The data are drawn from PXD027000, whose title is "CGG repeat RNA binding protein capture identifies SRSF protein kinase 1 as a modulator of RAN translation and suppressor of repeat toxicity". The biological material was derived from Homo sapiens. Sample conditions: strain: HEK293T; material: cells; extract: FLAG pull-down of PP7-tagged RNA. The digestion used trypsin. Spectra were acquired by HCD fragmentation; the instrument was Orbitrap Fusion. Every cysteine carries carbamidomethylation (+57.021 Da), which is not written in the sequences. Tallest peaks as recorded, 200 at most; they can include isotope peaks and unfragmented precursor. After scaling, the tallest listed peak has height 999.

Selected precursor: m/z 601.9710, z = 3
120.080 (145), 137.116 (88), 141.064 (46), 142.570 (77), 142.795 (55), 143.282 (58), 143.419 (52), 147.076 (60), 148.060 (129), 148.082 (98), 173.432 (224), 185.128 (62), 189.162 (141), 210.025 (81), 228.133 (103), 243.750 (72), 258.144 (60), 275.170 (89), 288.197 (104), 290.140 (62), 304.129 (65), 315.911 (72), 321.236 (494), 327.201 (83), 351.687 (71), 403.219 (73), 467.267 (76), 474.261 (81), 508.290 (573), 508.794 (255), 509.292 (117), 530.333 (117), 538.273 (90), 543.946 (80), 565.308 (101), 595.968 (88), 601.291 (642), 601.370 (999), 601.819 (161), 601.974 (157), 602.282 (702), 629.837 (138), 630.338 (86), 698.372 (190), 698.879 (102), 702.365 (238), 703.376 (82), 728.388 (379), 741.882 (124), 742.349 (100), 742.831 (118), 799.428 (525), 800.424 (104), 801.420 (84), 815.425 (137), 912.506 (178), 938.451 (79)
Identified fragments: y1 +R[Label:13C(6)15N(4)] (185.128); y2 +K[Label:13C(6)15N(2)] (321.236); y4 +ED (565.308); y5 +H (702.365); y5^2 (351.687); y10^2 (629.837); y11^2 +H (698.372); y12^2 +S (741.882); y13^2 +F (815.425); b13^2 (742.349); b3-H2O (304.129); a2 (147.076); precursor-H2O^3 (595.968); precursor^3 (601.974); internal SGL (258.144); internal K[Label:13C(6)15N(2)]HE (403.219); imm(F) (120.080); y10^2 iso1 (630.338); y11^2 iso1 (698.879)
Proposed peptide: SSFSHYSGLK[Label:13C(6)15N(2)]HEDK[Label:13C(6)15N(2)]R[Label:13C(6)15N(4)] 99%
Calculated monoisotopic mass: 1802.8910 Da; Bond coverage: 8 of 14; Observed mass: 1802.891 Da; Order not fixed by the main ion series: Y6-K10, E12-D13